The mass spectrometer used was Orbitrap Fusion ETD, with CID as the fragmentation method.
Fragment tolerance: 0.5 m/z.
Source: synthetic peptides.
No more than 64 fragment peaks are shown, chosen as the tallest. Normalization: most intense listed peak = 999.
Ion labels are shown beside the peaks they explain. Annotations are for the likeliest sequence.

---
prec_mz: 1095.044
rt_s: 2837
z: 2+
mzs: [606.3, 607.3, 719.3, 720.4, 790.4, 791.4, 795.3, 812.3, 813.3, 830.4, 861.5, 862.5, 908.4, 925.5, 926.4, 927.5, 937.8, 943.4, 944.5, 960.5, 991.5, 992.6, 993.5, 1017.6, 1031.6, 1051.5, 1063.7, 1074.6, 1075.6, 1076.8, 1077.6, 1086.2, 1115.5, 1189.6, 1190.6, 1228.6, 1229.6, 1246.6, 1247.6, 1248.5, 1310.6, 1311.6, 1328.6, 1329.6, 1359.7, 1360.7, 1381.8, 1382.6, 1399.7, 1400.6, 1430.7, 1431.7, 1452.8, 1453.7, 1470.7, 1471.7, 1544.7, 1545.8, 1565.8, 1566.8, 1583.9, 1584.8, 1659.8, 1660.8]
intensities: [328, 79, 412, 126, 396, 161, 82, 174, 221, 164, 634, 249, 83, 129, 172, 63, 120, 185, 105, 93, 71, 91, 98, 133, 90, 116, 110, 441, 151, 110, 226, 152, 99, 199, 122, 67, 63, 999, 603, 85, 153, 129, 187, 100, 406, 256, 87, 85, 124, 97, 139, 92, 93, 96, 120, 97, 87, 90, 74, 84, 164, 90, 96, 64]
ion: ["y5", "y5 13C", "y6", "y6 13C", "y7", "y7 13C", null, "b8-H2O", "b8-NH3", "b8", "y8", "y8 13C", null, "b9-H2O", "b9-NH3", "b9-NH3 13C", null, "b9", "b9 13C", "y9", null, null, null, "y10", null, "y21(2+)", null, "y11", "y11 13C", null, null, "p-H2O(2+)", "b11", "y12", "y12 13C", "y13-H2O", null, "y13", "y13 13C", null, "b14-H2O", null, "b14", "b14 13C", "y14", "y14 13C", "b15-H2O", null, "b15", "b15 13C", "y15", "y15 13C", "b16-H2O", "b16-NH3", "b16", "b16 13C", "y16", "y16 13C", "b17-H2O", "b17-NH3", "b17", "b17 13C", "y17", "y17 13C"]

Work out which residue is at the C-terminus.
Lysine, i.e. K.

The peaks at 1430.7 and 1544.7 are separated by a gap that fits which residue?
The peaks are 114.0 apart, matching asparagine (N) with residue mass 114.0.

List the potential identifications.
{"SLDLTDNALGDGGVAALC(cam)EGLK": 0.99}

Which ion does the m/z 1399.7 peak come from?
The annotation at m/z 1399.7 is b15, which stands for the first 15 residues (SLDLTDNALGDGGVA), charge 1+.

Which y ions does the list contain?
y5, y6, y7, y8, y9, y10, y11, y12, y13, y14, y15, y16, y17 and y21.

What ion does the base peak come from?
m/z 1246.6 corresponds to y13, i.e. the last 13 residues (GDGGVAALCEGLK), charge 1+.

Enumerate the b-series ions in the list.
b8, b9, b11, b14, b15, b16 and b17.